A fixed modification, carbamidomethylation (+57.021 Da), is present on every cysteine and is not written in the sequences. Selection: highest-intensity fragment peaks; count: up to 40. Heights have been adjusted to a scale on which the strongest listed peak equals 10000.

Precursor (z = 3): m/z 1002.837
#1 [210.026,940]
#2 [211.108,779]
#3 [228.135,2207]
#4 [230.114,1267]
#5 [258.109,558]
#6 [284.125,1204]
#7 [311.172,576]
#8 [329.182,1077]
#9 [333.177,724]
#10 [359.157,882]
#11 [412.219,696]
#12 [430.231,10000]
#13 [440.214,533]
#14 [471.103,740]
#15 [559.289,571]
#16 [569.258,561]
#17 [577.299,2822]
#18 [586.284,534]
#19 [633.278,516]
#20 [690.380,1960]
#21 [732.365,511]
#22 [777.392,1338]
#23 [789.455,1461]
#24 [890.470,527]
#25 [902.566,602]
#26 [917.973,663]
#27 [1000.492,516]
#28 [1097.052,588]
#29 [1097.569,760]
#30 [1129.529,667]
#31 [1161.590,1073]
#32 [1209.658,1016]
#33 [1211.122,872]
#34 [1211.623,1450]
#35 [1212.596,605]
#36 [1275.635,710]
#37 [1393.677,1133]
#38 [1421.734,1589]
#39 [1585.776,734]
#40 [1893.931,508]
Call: LNTQEVECVVREQPDGSYIVLFPGEK
Probability correct: 99%
PTMs: only the fixed ones
Molecular formula: C132H208N34O44S
Intensity explained: 78%
Order not fixed by the main ion series: L1-N2, V6-E7, C8-V10, R11-Q13, P14-D15, G16-I19, G24-K26
Peak annotations:
211.108: b_2-NH3
228.135: b_2
230.114: int(TQ)
258.109: int(QE)
284.125: int(PGE)
311.172: b_3-H2O
329.182: b_3
333.177: y_3
359.157: int(TQE)
412.219: y_4-H2O
430.231: y_4
440.214: b_4-NH3
559.289: y_5-H2O
569.258: b_5-NH3
577.299: y_5
586.284: b_5
690.380: y_6
789.455: y_7
917.973: y_16++
1097.052: y_19++
1209.658: y_11
1211.122: y_21++
1211.623: y_21++ isotope
1275.635: y_22++
1421.734: y_13
1585.776: b_13

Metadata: Organism: Toxoplasma gondii RH. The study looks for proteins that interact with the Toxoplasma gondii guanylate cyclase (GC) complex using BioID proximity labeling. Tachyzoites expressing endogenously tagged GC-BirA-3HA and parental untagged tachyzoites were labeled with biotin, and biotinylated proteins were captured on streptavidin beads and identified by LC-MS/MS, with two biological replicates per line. Recorded for this sample: strain: RH; material: tachyzoites (purified from human foreskin fibroblasts); treatment: biotin 160 µM; time: 18 h; medium: D10 medium on human foreskin fibroblasts; extract: streptavidin pull-down of biotinylated proteins, on-bead trypsin digest. Protease for the digest: trypsin. MS used: Q Exactive.